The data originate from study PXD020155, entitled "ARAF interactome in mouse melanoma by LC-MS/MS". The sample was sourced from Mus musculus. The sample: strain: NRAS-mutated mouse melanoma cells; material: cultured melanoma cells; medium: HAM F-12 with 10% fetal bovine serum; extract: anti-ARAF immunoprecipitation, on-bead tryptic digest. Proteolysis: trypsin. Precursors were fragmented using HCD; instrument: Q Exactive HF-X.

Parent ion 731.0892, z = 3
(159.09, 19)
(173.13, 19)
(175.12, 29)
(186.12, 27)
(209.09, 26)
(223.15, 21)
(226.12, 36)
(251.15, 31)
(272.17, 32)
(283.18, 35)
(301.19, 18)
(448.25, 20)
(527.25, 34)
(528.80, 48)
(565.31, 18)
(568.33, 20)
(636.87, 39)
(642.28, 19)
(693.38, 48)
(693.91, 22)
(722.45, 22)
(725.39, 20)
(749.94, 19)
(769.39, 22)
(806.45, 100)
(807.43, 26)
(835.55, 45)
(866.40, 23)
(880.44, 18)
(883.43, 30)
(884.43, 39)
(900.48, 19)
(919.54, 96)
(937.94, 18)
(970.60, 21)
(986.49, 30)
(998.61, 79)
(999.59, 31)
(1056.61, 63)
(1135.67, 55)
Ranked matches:
  RELLPLIYHHLLQAGYVR: 99%
PTMs: none; Elemental formula: C103H163N29O24; Monoisotopic mass: 2190.2426 Da; Mass error: +1.5 ppm; Matched intensity: 55%; Bonds covered: 9 of 17; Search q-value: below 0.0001; From protein: Treacle protein (Tcof1, O08784); Species: Mus musculus
Fragment ions:
| m/z | ion |
|---|---|
| 175.12 | y1 |
| 223.15 | internal-HL-CO |
| 251.15 | internal-HL |
| 528.80 | y9(2+) |
| 565.31 | y5 |
| 568.33 | b9(2+) |
| 636.87 | b10(2+) |
| 693.38 | y6 |
| 722.45 | b6 |
| 749.94 | b12(2+) |
| 806.45 | y7 |
| 835.55 | b7 |
| 919.54 | y8 |
| 998.61 | b8 |
| 1056.61 | y9 |
| 1135.67 | b9 |